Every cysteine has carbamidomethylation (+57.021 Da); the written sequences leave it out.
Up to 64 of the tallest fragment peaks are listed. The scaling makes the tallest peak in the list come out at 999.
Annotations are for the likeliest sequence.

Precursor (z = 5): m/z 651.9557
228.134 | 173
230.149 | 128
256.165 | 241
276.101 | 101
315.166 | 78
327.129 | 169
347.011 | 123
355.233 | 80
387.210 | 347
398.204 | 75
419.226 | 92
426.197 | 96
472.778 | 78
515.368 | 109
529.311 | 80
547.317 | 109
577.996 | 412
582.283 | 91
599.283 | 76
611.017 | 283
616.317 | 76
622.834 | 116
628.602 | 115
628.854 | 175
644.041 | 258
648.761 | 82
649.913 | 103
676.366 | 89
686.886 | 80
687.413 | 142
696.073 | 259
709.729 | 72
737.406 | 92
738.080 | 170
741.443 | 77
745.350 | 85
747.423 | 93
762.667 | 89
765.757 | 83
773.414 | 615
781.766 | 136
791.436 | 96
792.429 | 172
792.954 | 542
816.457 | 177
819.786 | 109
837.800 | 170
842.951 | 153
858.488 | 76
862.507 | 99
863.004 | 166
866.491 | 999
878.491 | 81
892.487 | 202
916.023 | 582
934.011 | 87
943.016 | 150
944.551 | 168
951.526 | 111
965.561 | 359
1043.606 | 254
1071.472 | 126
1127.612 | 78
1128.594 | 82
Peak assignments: 515.368 is y4, 687.413 is y6 +GD, 816.457 is y7 +E, 944.551 is y8 +K, 472.778 is y8 2+, 649.913 is y11 2+ +KLI, 792.954 is y14 2+ +GND, 866.491 is y15 2+ +F, 577.996 is y15 3+, 916.023 is y16 2+ +V, 611.017 is y16 3+, 965.561 is y17 2+ +V, 644.041 is y17 3+, 1043.606 is y19 2+ +GV, 696.073 is y19 3+, 837.800 is y23 3+, 276.101 is b3 +GMS, 616.317 is b6 +LNL, 745.350 is b7 +E, 1071.472 is b10 +PDN, 599.283 is b6-NH3, 228.134 is internal LN, 256.165 is internal VGV, 315.166 is internal SLN, 327.129 is internal PDN, 355.233 is internal VGVV, 426.197 is internal PDNV, 582.283 is internal PDNVGV
Ranking:
1. GMSLNLEPDNVGVVVFGNDKLIKEGDIVKR, probability 90%
Chemical formula: C143H239N39O45S | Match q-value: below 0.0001 | From protein: ATP synthase F(1) complex subunit alpha, mitochondrial (ATP5F1A, P25705) | Residues: 104-133 | Taxon: Homo sapiens

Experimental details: The study covers Homo sapiens and Mus musculus. Proteolysis was carried out with trypsin. The peptides were measured on Q Exactive.